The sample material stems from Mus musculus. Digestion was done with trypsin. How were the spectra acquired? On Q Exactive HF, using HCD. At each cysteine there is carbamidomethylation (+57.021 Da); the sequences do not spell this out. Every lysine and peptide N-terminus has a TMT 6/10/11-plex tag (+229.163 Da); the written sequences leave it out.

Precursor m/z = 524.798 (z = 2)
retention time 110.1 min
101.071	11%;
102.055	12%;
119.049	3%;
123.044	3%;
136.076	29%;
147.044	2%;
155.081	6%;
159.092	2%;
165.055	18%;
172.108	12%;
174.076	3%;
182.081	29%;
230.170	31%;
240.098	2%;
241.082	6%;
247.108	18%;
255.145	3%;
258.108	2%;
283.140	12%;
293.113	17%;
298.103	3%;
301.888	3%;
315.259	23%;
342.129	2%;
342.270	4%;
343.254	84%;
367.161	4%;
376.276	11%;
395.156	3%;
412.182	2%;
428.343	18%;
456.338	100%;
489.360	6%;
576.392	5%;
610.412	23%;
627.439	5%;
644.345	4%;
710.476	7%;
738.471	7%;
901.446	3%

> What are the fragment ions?
- 182.08: y1
- 343.25: b1
- 456.34: b2
- 610.41: b4
- 738.47: b5
- 293.11: y2-H2O
- 315.26: a1
- 428.34: a2
- 710.48: a5
- 155.08: int(PG)
- 240.10: int(QE-H2O)
- 258.11: int(QE)
- 283.14: int(PGQ)
- 412.18: int(PGQE)
- 101.07: imm Q
- 102.06: imm E
- 136.08: imm Y
- 230.17: whole tag

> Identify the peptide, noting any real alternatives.
1. LIPGQEY	95%

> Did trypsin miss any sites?
Count: 0.

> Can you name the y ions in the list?
y1.